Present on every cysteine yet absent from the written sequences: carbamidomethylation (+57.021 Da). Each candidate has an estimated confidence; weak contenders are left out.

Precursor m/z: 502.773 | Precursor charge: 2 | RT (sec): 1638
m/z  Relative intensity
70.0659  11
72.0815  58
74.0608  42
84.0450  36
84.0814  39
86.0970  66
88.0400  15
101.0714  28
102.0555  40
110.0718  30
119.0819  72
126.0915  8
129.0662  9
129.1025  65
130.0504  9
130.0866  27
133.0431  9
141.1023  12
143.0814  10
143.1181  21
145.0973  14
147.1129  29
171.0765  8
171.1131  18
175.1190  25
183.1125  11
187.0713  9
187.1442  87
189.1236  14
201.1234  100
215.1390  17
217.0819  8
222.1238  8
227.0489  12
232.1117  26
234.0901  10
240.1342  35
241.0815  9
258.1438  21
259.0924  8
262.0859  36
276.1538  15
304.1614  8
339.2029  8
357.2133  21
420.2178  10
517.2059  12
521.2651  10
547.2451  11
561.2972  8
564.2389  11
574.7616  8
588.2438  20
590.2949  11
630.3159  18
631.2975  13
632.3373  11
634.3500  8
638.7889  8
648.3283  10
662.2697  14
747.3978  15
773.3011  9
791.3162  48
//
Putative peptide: KEVSEREK (confidence 0.95)
Elemental formula: C41H73N13O16; Monoisotopic mass: 1003.5298 Da; Intensity explained: 32%; Bond coverage: 5 of 7; Neutral mass: 1003.531 Da; Order taken from the database: K1-E2, E5-R6
What each peak is: Imm-V (72.0815); Imm-E-H2O (84.0450); Imm-K-NH3 (84.0814); Imm-E (102.0555); y1-H2O (129.1025); y1-NH3 (130.0866); y1 (147.1129); b2-H2O (240.1342); b2 (258.1438); y2 (276.1538); b3-H2O (339.2029); b3 (357.2133); y4 (561.2972); y5-H2O (630.3159); y5-NH3 (631.2975); y5 (648.3283); y6 (747.3978)

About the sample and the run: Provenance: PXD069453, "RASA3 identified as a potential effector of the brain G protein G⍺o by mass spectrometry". The biological material was derived from Mus musculus. Whole brain lysate pretreated with GDP or GTPγS; anti-Gαo or control IgG crosslinked-bead IP; short SDS-PAGE gel plug, in-gel trypsin digestion; nanoACQUITY UPLC C18, Q Exactive Plus DDA HCD. Protease used: trypsin. Mass spectrometer Q Exactive Plus, fragmentation HCD.